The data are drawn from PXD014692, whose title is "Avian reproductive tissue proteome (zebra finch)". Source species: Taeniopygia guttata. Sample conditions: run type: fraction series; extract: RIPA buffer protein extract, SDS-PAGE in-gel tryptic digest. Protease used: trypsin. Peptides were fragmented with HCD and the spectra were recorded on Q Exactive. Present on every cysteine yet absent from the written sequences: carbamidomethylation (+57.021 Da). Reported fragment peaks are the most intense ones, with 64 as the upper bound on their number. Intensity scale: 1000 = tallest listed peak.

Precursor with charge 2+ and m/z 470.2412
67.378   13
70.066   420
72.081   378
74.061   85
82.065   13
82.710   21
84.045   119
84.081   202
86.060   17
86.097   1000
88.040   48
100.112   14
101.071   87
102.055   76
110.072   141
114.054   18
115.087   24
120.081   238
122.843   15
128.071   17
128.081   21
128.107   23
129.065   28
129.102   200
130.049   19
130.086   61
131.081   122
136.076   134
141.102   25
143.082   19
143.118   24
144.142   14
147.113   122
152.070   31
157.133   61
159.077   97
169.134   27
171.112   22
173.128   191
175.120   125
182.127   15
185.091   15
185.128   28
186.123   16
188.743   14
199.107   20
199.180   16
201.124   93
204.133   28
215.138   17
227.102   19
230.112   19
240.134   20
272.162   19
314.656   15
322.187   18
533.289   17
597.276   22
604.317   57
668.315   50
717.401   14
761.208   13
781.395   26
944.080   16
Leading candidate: SALAQM[Oxidation]FR
Probability: 98%
Elemental formula: C40H66N12O12S; Monoisotopic mass: 938.4644 Da; Error: +3.7 ppm; Bond coverage: 5 of 7; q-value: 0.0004; Protein: Intraflagellar transport protein 27 homolog (IFT27, A0A674HRZ3); Residues: 68-75; Protein's organism: Taeniopygia guttata; Stretches of unproven order: S1-A2, Q5-M6
Matched peaks: {"y1": 175.12, "y2": 322.19, "y4": 597.28, "y5": 668.32, "y6": 781.40, "b2": 159.08, "b3": 272.16, "y5-CH4SO": 604.32, "y6-CH4SO": 717.40, "a2": 131.08, "imm. Q-NH3": 84.05, "imm. L/I": 86.10, "imm. Q": 101.07, "imm. F": 120.08}